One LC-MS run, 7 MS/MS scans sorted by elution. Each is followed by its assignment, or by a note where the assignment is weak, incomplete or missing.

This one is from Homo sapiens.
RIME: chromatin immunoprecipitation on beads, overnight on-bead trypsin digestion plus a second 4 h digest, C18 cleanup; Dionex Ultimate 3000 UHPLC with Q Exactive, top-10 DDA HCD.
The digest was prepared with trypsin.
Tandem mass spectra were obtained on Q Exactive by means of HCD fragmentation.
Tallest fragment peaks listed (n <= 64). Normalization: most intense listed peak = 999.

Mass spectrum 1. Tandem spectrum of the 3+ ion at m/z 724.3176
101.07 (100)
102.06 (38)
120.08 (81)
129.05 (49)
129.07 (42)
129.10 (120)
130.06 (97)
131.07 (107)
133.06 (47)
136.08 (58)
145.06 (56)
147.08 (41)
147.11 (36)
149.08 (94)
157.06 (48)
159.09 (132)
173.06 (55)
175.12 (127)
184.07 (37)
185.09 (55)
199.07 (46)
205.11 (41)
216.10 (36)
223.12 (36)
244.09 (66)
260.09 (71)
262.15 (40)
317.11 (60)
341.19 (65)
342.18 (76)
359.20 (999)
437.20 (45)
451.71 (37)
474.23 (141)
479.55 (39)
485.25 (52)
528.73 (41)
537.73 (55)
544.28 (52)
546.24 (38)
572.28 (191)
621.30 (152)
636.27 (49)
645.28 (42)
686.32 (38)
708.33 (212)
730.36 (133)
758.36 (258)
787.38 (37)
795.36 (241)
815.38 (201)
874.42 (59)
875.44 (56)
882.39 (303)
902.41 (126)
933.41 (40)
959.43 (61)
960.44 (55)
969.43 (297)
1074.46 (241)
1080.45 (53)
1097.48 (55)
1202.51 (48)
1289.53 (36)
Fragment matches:
y_1: 175.12
y_2: 262.15
y_3: 359.20
y_4: 474.23
y_5: 621.30
y_6: 708.33
y_7: 795.36
y_8: 882.39
y_9: 969.43
y_10: 1097.48
b_3: 341.19
b_5: 485.25
b_6: 572.28
b_7: 758.36
b_8: 815.38
b_9: 902.41
b_9^2: 451.71
b_10: 959.43
b_11: 1074.46
b_11^2: 537.73
b_12: 1202.51
b_13^2: 645.28
y_3-NH3: 342.18
y_10-NH3: 1080.45
b_11-H2O^2: 528.73
b_13-H2O^2: 636.27
a_6: 544.28
a_7: 730.36
a_9: 874.42
SG internal: 145.06
GD internal: 173.06
PS internal: 185.09
QS internal: 216.10
DQ internal: 244.09
SGD internal: 260.09
GSGD internal: 317.11
imm(Q): 101.07
imm(F): 120.08
imm(W): 159.09
Leading candidate: RPSSGSWGSGDQSSSSFDPSR - 99%
Modifications: none
Specificity: one end was not made by the enzyme

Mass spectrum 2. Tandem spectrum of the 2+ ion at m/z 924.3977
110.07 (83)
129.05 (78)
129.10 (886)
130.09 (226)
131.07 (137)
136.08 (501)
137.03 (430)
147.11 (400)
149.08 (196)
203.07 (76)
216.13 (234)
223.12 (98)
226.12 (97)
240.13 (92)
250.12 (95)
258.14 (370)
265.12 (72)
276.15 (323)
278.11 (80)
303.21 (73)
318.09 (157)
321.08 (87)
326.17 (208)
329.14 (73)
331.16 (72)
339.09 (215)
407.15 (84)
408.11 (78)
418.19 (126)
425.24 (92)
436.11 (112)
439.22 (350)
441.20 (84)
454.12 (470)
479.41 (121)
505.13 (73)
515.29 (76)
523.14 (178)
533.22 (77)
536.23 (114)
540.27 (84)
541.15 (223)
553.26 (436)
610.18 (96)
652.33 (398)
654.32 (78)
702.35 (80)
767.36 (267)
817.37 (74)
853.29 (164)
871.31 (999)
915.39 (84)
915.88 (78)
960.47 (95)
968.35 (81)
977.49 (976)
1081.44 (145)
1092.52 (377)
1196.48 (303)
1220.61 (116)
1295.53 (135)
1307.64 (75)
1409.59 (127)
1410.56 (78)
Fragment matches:
y_1: 147.11
y_2: 276.15
y_3: 439.22
y_4: 553.26
y_5: 652.33
y_6: 767.36
y_8: 977.49
y_9: 1092.52
y_10: 1220.61
y_11: 1307.64
y_11^2: 654.32
b_4: 339.09
b_5: 454.12
b_6: 541.15
b_9: 871.31
b_10: 968.35
b_11: 1081.44
b_12: 1196.48
b_13: 1295.53
b_14: 1409.59
y_1-H2O: 129.10
y_1-NH3: 130.09
y_2-H2O: 258.14
y_4-NH3: 536.23
y_8-NH3: 960.47
b_4-H2O: 321.08
b_5-H2O: 436.11
b_6-H2O: 523.14
b_7-H2O: 610.18
b_9-H2O: 853.29
p-H2O^2: 915.39
p-NH3^2: 915.88
DS internal: 203.07
SK internal: 216.13
NY-CO internal: 250.12
NY internal: 278.11
DPI internal: 326.17
DVN internal: 329.14
SKD internal: 331.16
NYE internal: 407.15
DSSK internal: 418.19
PIDV internal: 425.24
DPID internal: 441.20
PIDVNY internal: 702.35
imm(Y): 136.08
Leading candidate: GGSDDSSKDPIDVNYEK and a sodium ion in place of a proton (+21.982 Da), position not fixed by the fragments - 90%

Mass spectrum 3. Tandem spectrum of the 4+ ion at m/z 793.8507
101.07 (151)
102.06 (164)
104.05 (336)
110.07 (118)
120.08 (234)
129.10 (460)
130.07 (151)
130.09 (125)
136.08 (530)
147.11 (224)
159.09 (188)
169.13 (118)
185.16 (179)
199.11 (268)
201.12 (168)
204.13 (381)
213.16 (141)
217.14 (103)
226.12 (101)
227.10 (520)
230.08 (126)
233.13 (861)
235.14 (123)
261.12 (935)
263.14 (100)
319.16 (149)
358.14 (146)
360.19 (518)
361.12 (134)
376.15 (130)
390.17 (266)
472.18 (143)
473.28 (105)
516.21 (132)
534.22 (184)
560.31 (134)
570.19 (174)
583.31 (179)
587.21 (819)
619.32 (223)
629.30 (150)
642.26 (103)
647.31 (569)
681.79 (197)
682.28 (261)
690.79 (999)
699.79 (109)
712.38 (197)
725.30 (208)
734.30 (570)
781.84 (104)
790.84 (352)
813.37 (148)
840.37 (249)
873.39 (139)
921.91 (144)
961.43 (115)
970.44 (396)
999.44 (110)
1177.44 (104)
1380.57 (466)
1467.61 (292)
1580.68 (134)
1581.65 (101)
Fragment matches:
y_1: 147.11
y_2: 204.13
y_3: 319.16
y_6: 712.38
y_11^2: 642.26
y_12: 1380.57
y_12^2: 690.79
y_13: 1467.61
y_13^2: 734.30
y_14: 1580.68
y_14^2: 790.84
y_15^2: 840.37
y_16^2: 921.91
y_17^2: 970.44
b_2: 261.12
b_3: 390.17
b_5: 534.22
b_6: 647.31
b_8: 873.39
y_1-H2O: 129.10
y_1-NH3: 130.09
y_12-H2O^2: 681.79
y_12-NH3^2: 682.28
y_13-H2O^2: 725.30
y_14-H2O^2: 781.84
y_17-H2O^2: 961.43
b_5-H2O: 516.21
b_6-CH4SO: 583.31
b_6-H2O: 629.30
a_2: 233.13
a_6: 619.32
VL-CO internal: 185.16
PE-CO internal: 199.11
LS internal: 201.12
VL internal: 213.16
PE internal: 227.10
ND internal: 230.08
YV-CO internal: 235.14
YV internal: 263.14
PEM internal: 358.14
PYV internal: 360.19
MND internal: 361.12
DPY internal: 376.15
PEMN internal: 472.18
PYVL internal: 473.28
PYVLS internal: 560.31
PEMND internal: 587.21
imm(Q): 101.07
imm(E): 102.06
imm(M): 104.05
imm(H): 110.07
imm(Y): 136.08
Leading candidate: M[Oxidation]LESGLPEMNDPYVLSPEDD[Dehydrated]DDHQKDGK - 20% or M[Oxidation]LESGLPEMNDPYVLSPED[Dehydrated]DDDHQKDGK - 20% or M[Oxidation]LESGLPEMNDPYVLSPEDDD[Dehydrated]DHQKDGK - 20% or M[Oxidation]LESGLPEMNDPYVLSPEDDDD[Dehydrated]HQKDGK - 20%

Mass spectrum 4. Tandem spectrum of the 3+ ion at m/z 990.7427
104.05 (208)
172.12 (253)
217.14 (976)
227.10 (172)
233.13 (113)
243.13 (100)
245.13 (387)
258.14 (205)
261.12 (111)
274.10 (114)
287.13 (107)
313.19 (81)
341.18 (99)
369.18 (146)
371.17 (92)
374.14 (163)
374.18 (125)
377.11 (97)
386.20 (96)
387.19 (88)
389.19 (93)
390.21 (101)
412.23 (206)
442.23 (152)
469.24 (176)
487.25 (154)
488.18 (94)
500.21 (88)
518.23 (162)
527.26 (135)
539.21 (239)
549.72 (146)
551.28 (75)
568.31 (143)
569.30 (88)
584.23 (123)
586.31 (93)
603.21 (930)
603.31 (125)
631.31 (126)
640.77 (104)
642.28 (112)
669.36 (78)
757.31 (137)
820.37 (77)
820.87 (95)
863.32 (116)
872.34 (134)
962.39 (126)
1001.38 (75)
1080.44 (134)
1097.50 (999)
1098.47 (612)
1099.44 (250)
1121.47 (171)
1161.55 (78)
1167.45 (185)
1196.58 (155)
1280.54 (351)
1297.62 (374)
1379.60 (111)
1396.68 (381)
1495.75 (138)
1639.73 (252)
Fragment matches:
y_3: 412.23
y_4: 527.26
y_5: 642.28
y_6: 757.31
y_7: 872.34
y_8: 1001.38
y_9^2: 549.72
b_2: 245.13
b_3: 374.18
b_5: 518.23
b_6: 631.31
y_2-NH3: 258.14
y_10-H3PO4: 1167.45
y_10-H3PO4^2: 584.23
y_11-H3PO4: 1280.54
y_11-H3PO4^2: 640.77
y_12-H3PO4: 1379.60
y_14-H3PO4: 1639.73
y_14-H3PO4^2: 820.37
y_19-H3PO4^2: 1121.47
b_5-H2O: 500.21
a_2: 217.14
a_6: 603.31
ESG internal: 274.10
PEM[Oxidation] internal: 374.14
M[Oxidation]ND internal: 377.11
LESG internal: 387.19
PEM[Oxidation]N internal: 488.18
PEM[Oxidation]ND internal: 603.21
imm(M): 104.05
y_14-H3PO4^2+i: 820.87
Leading candidate: MLESGLPEM[Oxidation]NDPYVLS[Phospho]PEDDDDHQK - 95%
Modifications: oxidation on M9 and phosphorylation on S16

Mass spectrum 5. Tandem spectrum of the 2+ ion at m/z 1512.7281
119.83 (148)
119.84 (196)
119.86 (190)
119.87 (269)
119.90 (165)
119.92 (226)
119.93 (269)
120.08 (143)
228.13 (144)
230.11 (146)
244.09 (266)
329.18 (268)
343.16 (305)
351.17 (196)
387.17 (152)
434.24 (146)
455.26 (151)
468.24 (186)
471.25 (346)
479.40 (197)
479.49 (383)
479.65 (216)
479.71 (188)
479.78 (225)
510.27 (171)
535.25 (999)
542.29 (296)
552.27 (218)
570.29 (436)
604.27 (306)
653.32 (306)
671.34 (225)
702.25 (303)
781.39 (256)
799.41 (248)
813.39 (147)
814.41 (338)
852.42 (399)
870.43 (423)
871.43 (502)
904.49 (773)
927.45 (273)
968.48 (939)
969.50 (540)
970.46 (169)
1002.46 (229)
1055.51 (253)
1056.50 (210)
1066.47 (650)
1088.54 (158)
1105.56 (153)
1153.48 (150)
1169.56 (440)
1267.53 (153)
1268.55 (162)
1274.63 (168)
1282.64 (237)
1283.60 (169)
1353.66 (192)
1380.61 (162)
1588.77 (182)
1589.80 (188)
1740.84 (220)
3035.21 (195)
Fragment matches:
y_3: 351.17
y_5: 535.25
y_6: 702.25
y_10: 1066.47
y_11: 1153.48
y_12: 1267.53
y_13: 1380.61
b_3: 244.09
b_4: 343.16
b_7: 570.29
b_8: 671.34
b_9: 799.41
b_10: 870.43
b_11: 927.45
b_14: 1274.63
y_5-CH4SO: 471.25
y_6-H3PO4: 604.27
y_8-H3PO4: 814.41
y_9-H3PO4: 871.43
y_10-H3PO4: 968.48
y_10-CH4SO: 1002.46
y_11-H3PO4: 1055.51
y_12-H3PO4: 1169.56
y_13-H3PO4: 1282.64
y_14-H3PO4: 1353.66
b_7-H2O: 552.27
b_8-H2O: 653.32
b_9-H2O: 781.39
b_10-H2O: 852.42
b_12-H2O: 1056.50
a_7: 542.29
LN internal: 228.13
TQ internal: 230.11
GGLT internal: 329.18
imm(F): 120.08
Leading candidate: DAGVGGLTQAGFLSGELALNSPGPLS[Phospho]PSGM[Oxidation]K - 99%
Modifications: phosphorylation on S26 and oxidation on M30

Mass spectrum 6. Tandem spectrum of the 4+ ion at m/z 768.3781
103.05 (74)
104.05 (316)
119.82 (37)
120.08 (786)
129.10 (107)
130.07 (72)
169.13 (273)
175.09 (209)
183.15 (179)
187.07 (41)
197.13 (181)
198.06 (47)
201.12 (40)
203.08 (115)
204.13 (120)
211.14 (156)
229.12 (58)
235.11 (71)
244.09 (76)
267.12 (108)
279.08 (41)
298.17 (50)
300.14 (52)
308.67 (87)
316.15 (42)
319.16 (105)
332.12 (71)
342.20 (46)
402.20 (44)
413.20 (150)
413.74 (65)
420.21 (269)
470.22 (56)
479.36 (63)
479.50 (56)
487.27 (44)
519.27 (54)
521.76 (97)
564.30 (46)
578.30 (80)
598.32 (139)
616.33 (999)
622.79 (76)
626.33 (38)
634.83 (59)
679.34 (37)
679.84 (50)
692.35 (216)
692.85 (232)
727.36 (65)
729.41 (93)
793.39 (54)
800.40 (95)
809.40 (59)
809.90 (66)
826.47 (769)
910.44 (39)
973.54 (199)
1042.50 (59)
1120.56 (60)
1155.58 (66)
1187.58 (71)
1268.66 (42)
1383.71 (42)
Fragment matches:
y_2: 204.13
y_3: 319.16
y_4: 420.21
y_5: 519.27
y_6: 616.33
y_6^2: 308.67
y_7: 729.41
y_8: 826.47
y_8^2: 413.74
y_9: 973.54
y_9^2: 487.27
y_10: 1120.56
b_2: 203.08
b_3: 300.14
b_8: 800.40
b_10: 1042.50
b_10^2: 521.76
b_12^2: 622.79
b_13^2: 679.34
b_15^2: 793.39
b_17^2: 910.44
y_1-H2O: 129.10
y_4-H2O: 402.20
y_6-H2O: 598.32
b_14-NH3^2: 727.36
a_2: 175.09
PV-CO internal: 169.13
PL-CO internal: 183.15
PV internal: 197.13
LS internal: 201.12
PL internal: 211.14
DL internal: 229.12
FS internal: 235.11
MM[Oxidation] internal: 279.08
PVT internal: 298.17
LSD internal: 316.15
DLL internal: 342.20
PVTN[Deamidated] internal: 413.20
PVGTD internal: 470.22
imm(M): 104.05
imm(F): 120.08
b_13^2+i: 679.84
Leading candidate: MAPVGTDKELSDLLDFSMM[Oxidation]FPLPVTN[Deamidated]GK - 80% or MAPVGTDKELSDLLDFSM[Oxidation]MFPLPVTN[Deamidated]GK - 20%

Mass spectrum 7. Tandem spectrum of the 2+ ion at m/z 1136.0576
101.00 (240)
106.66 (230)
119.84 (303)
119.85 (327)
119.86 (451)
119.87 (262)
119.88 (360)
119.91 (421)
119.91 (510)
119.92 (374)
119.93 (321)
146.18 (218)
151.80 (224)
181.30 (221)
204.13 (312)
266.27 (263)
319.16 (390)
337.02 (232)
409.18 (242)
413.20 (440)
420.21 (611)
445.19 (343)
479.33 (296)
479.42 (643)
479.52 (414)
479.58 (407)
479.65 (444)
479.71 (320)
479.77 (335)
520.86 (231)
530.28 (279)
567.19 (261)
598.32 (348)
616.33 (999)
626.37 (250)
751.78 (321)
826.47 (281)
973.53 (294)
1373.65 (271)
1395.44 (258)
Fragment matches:
y_2: 204.13
y_3: 319.16
y_4: 420.21
y_6: 616.33
y_8: 826.47
y_9: 973.53
b_4: 445.19
y_6-H2O: 598.32
PVTN[Deamidated] internal: 413.20
Leading candidate: ELSDLLDFSM[Oxidation]MFPLPVTN[Deamidated]GK - 35% or ELSDLLDFSMM[Oxidation]FPLPVTN[Deamidated]GK - 20%